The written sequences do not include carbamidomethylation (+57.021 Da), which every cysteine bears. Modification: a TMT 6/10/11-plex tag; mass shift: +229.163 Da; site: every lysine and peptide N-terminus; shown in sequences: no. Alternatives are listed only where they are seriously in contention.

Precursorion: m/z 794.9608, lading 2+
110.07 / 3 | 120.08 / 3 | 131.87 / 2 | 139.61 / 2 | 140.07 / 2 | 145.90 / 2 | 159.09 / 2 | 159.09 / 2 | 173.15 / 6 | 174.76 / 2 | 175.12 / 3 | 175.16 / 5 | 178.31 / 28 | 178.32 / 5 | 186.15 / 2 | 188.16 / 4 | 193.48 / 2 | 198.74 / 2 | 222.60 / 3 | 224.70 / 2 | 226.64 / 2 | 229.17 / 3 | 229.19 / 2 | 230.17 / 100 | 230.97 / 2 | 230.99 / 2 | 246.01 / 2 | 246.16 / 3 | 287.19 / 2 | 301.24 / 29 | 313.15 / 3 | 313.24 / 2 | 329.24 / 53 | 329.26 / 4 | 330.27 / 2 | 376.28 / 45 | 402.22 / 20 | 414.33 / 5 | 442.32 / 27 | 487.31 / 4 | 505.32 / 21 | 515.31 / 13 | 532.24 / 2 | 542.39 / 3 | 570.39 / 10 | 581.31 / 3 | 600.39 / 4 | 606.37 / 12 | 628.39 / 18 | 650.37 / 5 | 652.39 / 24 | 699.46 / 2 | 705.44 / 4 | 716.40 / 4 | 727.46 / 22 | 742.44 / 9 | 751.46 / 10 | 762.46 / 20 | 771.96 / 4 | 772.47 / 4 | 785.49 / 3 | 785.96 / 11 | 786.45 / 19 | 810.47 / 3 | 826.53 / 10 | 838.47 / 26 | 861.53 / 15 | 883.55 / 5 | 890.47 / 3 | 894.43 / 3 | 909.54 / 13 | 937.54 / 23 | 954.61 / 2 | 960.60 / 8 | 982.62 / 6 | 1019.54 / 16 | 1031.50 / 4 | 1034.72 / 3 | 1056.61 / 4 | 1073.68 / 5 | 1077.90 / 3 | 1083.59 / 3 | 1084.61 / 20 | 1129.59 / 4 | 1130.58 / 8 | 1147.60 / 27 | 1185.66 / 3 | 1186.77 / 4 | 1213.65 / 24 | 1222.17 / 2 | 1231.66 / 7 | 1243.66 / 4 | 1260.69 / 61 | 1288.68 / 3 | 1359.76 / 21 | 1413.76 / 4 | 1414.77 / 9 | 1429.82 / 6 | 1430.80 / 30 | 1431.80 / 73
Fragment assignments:
120.08	F immonium
230.17	intact tag
301.24	a1+
329.24	b1+
376.28	y1+
414.33	a2+
442.32	b2+
487.31	y2-H2O+
505.32	y2+
542.39	a3+
570.39	b3+
652.39	y3+
751.46	y4+
785.96	prec-H2O++
786.45	prec-NH3++
810.47	a6+
838.47	b6+
909.54	a7+
937.54	b7+
1019.54	y7+
1056.61	a8+
1084.61	b8+
1129.59	y8-H2O+
1130.58	y8-NH3+
1147.60	y8+
1185.66	a9+
1213.65	b9+
1243.66	y9-NH3+
1260.69	y9+
Best match: VLQD[Dehydrated]GNVFEK, probability 55%
Measured neutral mass: 1587.907 Da

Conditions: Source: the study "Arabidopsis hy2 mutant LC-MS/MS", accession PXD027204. The biological source of the sample is Arabidopsis thaliana. Sample details: strain: Col-4; material: seedlings; genotype: wild type; medium: half-strength Murashige and Skoog, 1% sucrose, agar; fraction: 5. The digestion used trypsin. The peptide ions were fragmented by HCD; the mass spectrometer was Orbitrap Fusion Lumos.